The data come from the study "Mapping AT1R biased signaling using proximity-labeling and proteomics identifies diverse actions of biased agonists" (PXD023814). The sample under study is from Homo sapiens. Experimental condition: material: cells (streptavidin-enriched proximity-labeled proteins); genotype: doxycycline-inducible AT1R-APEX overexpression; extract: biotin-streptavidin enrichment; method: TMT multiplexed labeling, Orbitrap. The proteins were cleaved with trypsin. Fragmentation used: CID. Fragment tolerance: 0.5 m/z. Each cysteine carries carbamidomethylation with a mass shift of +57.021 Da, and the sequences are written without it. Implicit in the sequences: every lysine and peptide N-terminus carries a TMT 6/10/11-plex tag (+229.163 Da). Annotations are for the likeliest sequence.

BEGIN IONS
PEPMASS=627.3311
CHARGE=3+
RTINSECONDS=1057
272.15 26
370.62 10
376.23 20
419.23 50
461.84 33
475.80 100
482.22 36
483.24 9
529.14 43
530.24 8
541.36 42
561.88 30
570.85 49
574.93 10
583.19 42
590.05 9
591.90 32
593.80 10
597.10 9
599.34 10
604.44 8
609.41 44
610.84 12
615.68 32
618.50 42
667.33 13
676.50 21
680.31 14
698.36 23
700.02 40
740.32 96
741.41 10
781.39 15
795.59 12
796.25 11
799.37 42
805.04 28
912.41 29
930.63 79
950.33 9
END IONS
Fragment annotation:
* 272.15 = y2 +PR
* 482.22 = y4 +PI
* 583.19 = y5 +T
* 698.36 = y6 +D
* 799.37 = y7 +T
* 570.85 = y10++ +PIM
* 676.50 = y12++ +PN
* 529.14 = b3 +SPD
* 740.32 = b5 +PN
* 370.62 = b5++
* 950.33 = b7 +PI
* 475.80 = b7++
* 541.36 = b8++ +M
* 591.90 = b9++ +T
* 700.02 = b11++ +DT
* 805.04 = b13++ +PI
* 680.31 = y6-H2O
* 781.39 = y7-H2O
* 912.41 = y8-H2O
* 561.88 = y10-H2O++
* 667.33 = y12-H2O++
* 483.24 = y4 13C
* 530.24 = b3 13C
* 741.41 = b5 13C
Best candidate: SPDPNPIMTDTPIPR
Confidence in the match: 99%
Formula: C79[13C]4H135N20[15N]O26S
Calculated monoisotopic mass: 1878.9712 Da
Precursor error: +0.1 ppm
Explained intensity: 66%
Bonds covered: 8 of 14
Order not shown by the fragments: S1-D3, P4-N5, P6-I7, P12-I13, P14-R15